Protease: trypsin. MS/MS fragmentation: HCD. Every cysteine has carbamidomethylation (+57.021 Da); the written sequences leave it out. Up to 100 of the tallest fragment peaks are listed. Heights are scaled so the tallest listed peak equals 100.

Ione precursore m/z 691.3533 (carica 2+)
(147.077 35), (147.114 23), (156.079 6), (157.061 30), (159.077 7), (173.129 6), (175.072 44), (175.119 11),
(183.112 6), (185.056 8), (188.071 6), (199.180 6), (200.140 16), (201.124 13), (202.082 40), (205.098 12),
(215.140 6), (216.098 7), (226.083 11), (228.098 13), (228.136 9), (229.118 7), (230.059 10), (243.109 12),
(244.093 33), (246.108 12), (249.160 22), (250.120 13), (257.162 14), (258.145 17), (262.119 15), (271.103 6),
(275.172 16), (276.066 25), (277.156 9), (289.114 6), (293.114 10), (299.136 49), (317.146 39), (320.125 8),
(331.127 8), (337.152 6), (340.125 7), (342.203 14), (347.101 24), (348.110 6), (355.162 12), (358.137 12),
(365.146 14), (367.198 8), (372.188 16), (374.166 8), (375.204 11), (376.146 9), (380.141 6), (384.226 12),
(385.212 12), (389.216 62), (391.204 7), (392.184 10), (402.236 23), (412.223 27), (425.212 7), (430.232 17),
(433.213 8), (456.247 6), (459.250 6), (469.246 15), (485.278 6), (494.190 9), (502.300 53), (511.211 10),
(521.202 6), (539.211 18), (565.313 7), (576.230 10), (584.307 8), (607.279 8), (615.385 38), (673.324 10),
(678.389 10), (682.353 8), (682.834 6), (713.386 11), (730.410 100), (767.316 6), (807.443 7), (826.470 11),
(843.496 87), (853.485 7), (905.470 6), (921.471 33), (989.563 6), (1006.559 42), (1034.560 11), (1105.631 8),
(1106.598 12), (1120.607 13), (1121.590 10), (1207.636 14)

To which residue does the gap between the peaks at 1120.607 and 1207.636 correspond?
The difference is 87.029, which corresponds to serine (S), residue mass 87.032.

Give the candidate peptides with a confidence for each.
1) SSSNYLDILNQK | 99%

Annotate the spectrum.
{"147.114": "y1", "275.172": "y2", "389.216": "y3", "502.300": "y4", "615.385": "y5", "730.410": "y6", "843.496": "y7", "1006.559": "y8", "1120.607": "y9", "1207.636": "y10", "175.072": "b2", "376.146": "b4", "539.211": "b5", "767.316": "b7", "257.162": "y2-H2O", "258.145": "y2-NH3", "372.188": "y3-NH3", "485.278": "y4-NH3", "713.386": "y6-NH3", "826.470": "y7-NH3", "157.061": "b2-H2O", "244.093": "b3-H2O", "358.137": "b4-H2O", "521.202": "b5-H2O", "147.077": "a2", "682.353": "prec-H2O++", "682.834": "prec-NH3++", "200.140": "internal LN-CO", "201.124": "internal LD-CO", "202.082": "internal SN", "228.136": "internal LN", "229.118": "internal LD", "243.109": "internal NQ", "249.160": "internal YL-CO", "271.103": "internal SSN-H2O", "277.156": "internal YL", "289.114": "internal SSN", "342.203": "internal LDI", "365.146": "internal SNY", "392.184": "internal YLD", "456.247": "internal DILN"}
Probable second peptide in the scan: CDALNELNLYR/2 at m/z 690.83, with y1 175.119, b2 276.066, b3 347.101, y4 565.313, y6 807.443, y8 1034.560